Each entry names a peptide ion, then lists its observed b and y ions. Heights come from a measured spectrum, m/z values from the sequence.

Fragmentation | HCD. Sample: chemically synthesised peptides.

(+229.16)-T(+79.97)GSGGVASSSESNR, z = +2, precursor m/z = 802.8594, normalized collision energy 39
175.119	999	y1
289.162	180	y2
376.194	979	y3
411.184	340	b1
505.237	110	y4
555.238	70	b3
592.269	200	y5
612.259	90	b4
669.281	190	b5
679.301	310	y6
766.333	460	y7
768.349	260	b6
837.370	739	y8
839.386	140	b7
936.438	190	y9
993.460	250	y10
1050.481	490	y11
1137.513	260	y12
1194.535	909	y13

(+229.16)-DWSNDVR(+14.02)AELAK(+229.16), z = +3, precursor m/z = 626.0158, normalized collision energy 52
345.197	999	b1
376.276	360	y1
447.313	330	y2
515.335	50	y7²⁺
531.276	220	b2
560.397	180	y3
618.308	230	b3
689.440	100	y4
732.351	140	b4
760.477	130	y5
847.378	500	b5
946.447	40	b6

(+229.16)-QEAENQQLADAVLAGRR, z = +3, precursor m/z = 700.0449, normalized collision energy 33
194.624	10	y3²⁺
230.143	30	y4²⁺
286.685	60	y5²⁺
336.219	40	y6²⁺
358.229	130	b1
371.738	999	y7²⁺
388.242	60	y3
429.251	40	y8²⁺
459.279	120	y4
464.770	50	y9²⁺
487.271	210	b2
521.312	30	y10²⁺
558.308	260	b3
572.363	130	y5
585.341	30	y11²⁺
649.370	20	y12²⁺
671.431	50	y6
687.351	420	b4
706.392	110	y13²⁺
742.468	140	y7
770.913	20	y14²⁺
801.394	240	b5
806.432	100	y15²⁺
857.495	90	y8
870.953	80	y16²⁺
928.532	130	y9
929.453	210	b6
962.508	160	b16²⁺
1057.511	170	b7
1169.675	20	y11
1170.595	40	b8
1241.632	20	b9
1356.659	180	b10
1427.696	10	b11

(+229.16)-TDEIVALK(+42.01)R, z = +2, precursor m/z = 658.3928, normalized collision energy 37
175.119	999	y1
331.218	230	b1
345.224	80	y2
446.245	739	b2
458.309	100	y3
529.346	180	y4
575.287	729	b3
628.414	260	y5
688.371	779	b4
741.498	320	y6
787.440	719	b5
858.477	879	b6
870.541	549	y7
971.561	350	b7
985.568	270	y8
1141.667	170	b8

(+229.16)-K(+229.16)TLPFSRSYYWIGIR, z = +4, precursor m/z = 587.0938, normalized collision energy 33
175.119	809	y1
288.203	130	y2
294.218	250	b1²⁺
344.742	320	b2²⁺
345.224	220	y3
401.284	999	b3²⁺
430.276	340	b7³⁺
458.309	250	y4
523.344	120	b5²⁺
567.996	320	b10³⁺
630.022	350	b11³⁺
644.388	310	y5
667.717	130	b12³⁺
686.724	649	b13³⁺
724.419	330	b14³⁺
772.904	739	y12²⁺
807.451	180	y6
829.446	110	y13²⁺
879.970	280	y14²⁺
944.530	110	b11²⁺
1029.583	220	b13²⁺
1057.547	180	y8

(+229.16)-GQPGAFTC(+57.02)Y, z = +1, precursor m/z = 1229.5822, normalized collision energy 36
287.192	569	b1
342.112	120	y2
415.250	999	b2
443.159	50	y3
512.303	50	b3
569.324	360	b4
640.362	370	b5
787.430	160	b6
815.339	90	y7
888.478	40	b7

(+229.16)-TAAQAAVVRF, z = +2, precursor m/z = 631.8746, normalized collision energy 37
166.086	20	y1
322.187	80	y2
331.218	260	b1
402.255	170	b2
421.256	40	y3
473.292	220	b3
520.324	60	y4
549.335	310	b9²⁺
591.361	60	y5
601.351	440	b4
662.398	130	y6
672.388	569	b5
743.425	999	b6
790.457	160	y7
842.493	569	b7
861.494	310	y8
932.531	480	y9
941.562	170	b8

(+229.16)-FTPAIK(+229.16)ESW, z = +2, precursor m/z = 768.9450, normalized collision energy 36
205.097	40	y1
478.286	529	b2
530.305	60	y7²⁺
558.863	160	b6²⁺
575.339	60	b3
623.384	260	b7²⁺
646.376	280	b4
666.900	160	b8²⁺
759.460	240	b5
778.430	400	y4
891.514	210	y5
962.551	150	y6
1059.604	999	y7